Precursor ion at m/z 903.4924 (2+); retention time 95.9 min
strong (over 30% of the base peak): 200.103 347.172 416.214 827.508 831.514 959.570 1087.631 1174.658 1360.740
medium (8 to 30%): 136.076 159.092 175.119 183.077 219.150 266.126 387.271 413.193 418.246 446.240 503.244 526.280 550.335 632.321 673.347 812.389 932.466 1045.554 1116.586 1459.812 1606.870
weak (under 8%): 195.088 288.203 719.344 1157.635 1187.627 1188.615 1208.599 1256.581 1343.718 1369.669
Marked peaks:
175.119: y1 +R
387.271: y3 +LV
550.335: y4 +Y
831.514: y7 +PAI
959.570: y8 +Q
1087.631: y9 +Q
1174.658: y10 +S
1360.740: y11 +W
1459.812: y12 +V
1606.870: y13 +F
200.103: b2 +AQ
347.172: b3 +F
446.240: b4 +V
632.321: b5 +W
719.344: b6 +S
1157.635: y10-NH3
1343.718: y11-NH3
183.077: b2-NH3
418.246: a4
136.076: imm(Y)
159.092: imm(W)
Call: AQFVWSQQPAIYLVR 90%
Modified residues: none | Molecular formula: C86H128N22O21 | Monoisotopic mass: 1804.9624 Da | Share of listed intensity explained: 73% | Cleavages seen: 10 of 14 | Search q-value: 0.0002 | Precursor neutral mass: 1804.970 Da | Order not fixed by the main ion series: A1-Q2, P9-I11, L13-V14

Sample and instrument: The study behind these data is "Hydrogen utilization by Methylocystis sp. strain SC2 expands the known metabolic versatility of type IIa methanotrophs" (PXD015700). The material is from Methylocystis hydrogenophila. Sample details: strain: SC2; material: cells. For digestion, trypsin was used. The data come from Q Exactive.